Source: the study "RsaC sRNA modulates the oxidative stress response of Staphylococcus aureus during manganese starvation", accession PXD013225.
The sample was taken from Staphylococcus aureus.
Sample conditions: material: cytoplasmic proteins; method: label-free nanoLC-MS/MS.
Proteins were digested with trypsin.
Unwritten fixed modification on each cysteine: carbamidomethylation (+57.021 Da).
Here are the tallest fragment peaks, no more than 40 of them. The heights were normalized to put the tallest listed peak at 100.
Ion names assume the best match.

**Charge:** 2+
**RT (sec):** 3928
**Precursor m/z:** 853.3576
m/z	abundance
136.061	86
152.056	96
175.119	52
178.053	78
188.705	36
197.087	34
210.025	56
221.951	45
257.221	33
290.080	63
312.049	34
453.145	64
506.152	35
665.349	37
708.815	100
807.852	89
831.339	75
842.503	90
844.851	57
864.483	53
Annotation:
| m/z | ion |
|---|---|
| 175.119 | y1 |
| 290.080 | b2 |
| 453.145 | b3 |
| 708.815 | y11^2 |
| 844.851 | precursor-NH3^2 |
Peptide candidates:
1. CEYCTTGRETLCR, 0.90
Modifications: only the fixed ones; Molecular formula: C66H108N22O25S3; Mass error: -0.7 ppm; Explained intensity: 28%; Bond coverage: 3 of 12; Residues the ladder does not order: C1-E2, C4-C12